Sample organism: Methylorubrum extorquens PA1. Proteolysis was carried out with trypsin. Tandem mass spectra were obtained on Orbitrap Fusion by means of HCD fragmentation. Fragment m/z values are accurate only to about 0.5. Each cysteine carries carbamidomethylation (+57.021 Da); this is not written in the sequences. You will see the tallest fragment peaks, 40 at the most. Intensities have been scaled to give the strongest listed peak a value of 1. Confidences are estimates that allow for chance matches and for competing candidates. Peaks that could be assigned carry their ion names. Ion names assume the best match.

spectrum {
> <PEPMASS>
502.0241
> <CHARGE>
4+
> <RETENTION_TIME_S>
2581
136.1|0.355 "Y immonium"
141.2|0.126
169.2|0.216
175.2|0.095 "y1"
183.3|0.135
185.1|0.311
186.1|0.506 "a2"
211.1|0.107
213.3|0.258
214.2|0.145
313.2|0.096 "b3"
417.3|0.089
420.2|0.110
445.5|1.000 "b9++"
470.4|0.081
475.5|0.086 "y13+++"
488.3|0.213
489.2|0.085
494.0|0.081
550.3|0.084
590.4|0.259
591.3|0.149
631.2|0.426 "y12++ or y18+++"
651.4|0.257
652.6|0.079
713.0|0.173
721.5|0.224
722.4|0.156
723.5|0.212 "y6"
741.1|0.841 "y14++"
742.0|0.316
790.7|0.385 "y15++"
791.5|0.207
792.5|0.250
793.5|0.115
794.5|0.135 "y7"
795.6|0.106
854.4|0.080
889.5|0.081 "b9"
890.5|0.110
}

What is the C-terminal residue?
R, that is, arginine.

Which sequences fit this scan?
NVVIVGYGSQGHAHALNLR [0.99]

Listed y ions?
y1, y6, y7, y13, y14 and y15.

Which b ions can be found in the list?
b3 and b9.

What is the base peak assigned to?
The annotation at m/z 445.5 is b9++, which stands for the first 9 residues (NVVIVGYGS), charge 2+.

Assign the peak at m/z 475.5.
Peak m/z 475.5 -> y13+++: the last 13 residues (YGSQGHAHALNLR), charge 3+.